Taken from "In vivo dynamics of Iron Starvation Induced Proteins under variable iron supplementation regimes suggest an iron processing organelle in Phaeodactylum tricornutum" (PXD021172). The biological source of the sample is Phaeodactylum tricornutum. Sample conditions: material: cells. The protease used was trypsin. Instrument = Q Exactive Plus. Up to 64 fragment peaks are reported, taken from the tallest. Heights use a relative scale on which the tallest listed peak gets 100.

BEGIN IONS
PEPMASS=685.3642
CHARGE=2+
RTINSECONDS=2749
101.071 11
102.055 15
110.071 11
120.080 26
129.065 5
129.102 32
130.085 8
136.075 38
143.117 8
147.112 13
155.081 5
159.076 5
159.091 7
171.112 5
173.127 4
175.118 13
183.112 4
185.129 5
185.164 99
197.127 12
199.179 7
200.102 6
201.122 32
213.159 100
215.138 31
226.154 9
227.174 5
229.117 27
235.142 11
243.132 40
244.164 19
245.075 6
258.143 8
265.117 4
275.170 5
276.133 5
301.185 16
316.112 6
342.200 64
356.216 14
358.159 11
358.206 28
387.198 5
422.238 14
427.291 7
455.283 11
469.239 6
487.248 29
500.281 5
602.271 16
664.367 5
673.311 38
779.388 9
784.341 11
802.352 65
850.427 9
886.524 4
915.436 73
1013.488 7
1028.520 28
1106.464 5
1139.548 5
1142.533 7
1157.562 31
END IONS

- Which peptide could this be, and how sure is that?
  VLEIIEADEGGPK
ID confidence: 0.99

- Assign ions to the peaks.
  {"y1 +K": 147.11, "y2 +P": 244.16, "y3 +G": 301.19, "y4 +G": 358.21, "y5 +E": 487.25, "y6 +D": 602.27, "y7 +A": 673.31, "y8 +E": 802.35, "y9 +I": 915.44, "y10 +I": 1028.52, "y11 +E": 1157.56, "b2 +VL": 213.16, "b3 +E": 342.20, "b4 +I": 455.28, "y1-H2O": 129.10, "y1-NH3": 130.09, "y2-H2O": 226.15, "y5-H2O": 469.24, "y8-H2O": 784.34, "y11-H2O": 1139.55, "a2": 185.16, "a4": 427.29, "internal-GP": 155.08, "internal-II-CO": 199.18, "internal-LE-CO": 215.14, "internal-II": 227.17, "internal-LE": 243.13, "internal-DE": 245.08, "internal-EAD": 316.11, "internal-LEI": 356.22, "imm E": 102.06}

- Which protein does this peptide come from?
  NAD(P)-binding domain-containing protein (PHATRDRAFT_10747, B7FUD8), residues 227 to 239.

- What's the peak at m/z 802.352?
  Peak m/z 802.352 -> y8: the last 8 residues (EADEGGPK), charge 1+.

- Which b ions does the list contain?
  b2, b3 and b4.